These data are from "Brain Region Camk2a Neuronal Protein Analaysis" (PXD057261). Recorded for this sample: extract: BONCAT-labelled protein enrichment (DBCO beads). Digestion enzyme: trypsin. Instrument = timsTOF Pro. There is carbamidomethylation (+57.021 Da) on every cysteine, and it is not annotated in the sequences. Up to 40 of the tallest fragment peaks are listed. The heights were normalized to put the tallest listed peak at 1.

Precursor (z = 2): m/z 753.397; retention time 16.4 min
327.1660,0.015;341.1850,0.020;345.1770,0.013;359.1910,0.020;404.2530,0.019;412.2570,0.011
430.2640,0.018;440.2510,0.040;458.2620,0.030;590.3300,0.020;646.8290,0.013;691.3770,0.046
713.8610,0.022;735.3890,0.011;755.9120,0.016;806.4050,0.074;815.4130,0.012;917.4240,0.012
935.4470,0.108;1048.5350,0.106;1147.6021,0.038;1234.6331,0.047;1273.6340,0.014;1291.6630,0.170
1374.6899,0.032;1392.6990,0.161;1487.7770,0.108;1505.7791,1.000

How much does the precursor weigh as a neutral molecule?
It comes to 1504.779 Da, via (m/z − 1.00728) × 2.

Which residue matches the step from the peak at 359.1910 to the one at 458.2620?
It works out to 99.0710, which fits valine (V) (residue mass 99.0684).

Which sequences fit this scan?
LTGSVLEDTWKEK
Confidence: 0.99

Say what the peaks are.
341.1850 is b4-18 | 345.1770 is internal TGSV | 359.1910 is b4 | 404.2530 is y3 | 430.2640 is a5 | 440.2510 is b5-18 | 458.2620 is b5 | 590.3300 is y4 | 691.3770 is y5 | 806.4050 is y6 | 815.4130 is b8 | 935.4470 is y7 | 1048.5350 is y8 | 1147.6021 is y9 | 1234.6331 is y10 | 1273.6340 is y11-18 | 1291.6630 is y11 | 1374.6899 is y12-18 | 1392.6990 is y12 | 1505.7791 is precursor

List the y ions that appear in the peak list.
y3, y4, y5, y6, y7, y8, y9, y10, y11 and y12.

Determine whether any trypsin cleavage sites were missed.
1 in total, after K11.